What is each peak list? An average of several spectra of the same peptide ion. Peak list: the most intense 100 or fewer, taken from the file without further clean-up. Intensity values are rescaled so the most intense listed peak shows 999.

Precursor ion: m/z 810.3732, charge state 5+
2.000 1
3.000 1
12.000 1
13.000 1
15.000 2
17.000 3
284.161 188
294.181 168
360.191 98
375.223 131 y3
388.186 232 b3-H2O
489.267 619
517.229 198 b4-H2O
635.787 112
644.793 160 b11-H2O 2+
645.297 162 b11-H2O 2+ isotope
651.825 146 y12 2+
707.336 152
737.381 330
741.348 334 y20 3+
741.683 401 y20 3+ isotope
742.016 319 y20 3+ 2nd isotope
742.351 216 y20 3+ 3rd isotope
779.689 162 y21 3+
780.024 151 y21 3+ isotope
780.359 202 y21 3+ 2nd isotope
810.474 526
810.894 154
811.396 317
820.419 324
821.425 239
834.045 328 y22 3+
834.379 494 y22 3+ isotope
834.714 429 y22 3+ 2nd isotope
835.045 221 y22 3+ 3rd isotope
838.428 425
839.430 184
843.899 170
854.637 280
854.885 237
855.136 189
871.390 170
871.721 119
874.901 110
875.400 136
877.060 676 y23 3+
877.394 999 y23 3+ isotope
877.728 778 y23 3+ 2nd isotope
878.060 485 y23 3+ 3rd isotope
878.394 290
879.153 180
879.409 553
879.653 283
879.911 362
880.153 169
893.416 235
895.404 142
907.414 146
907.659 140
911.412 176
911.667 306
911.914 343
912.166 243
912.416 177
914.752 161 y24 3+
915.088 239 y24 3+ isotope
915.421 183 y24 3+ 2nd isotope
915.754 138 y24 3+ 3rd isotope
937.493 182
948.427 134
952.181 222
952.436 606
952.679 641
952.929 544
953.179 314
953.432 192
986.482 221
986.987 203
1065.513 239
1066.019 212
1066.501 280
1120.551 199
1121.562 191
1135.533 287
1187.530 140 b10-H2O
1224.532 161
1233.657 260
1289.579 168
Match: ELYEVERDGNTIEYDGMTMERVDRPTAEC[Carbamidomethyl]AAALDK, probable, 90%
Mods: carbamidomethylation on C29 | Elemental formula: C168H267N47O63S3 | Bond coverage: 7 of 34 | Protein: Uncharacterized lipoprotein YedD (yedD, P31063) | Protein's organism: Escherichia coli

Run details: Sample from Escherichia coli. Precursors were fragmented using HCD.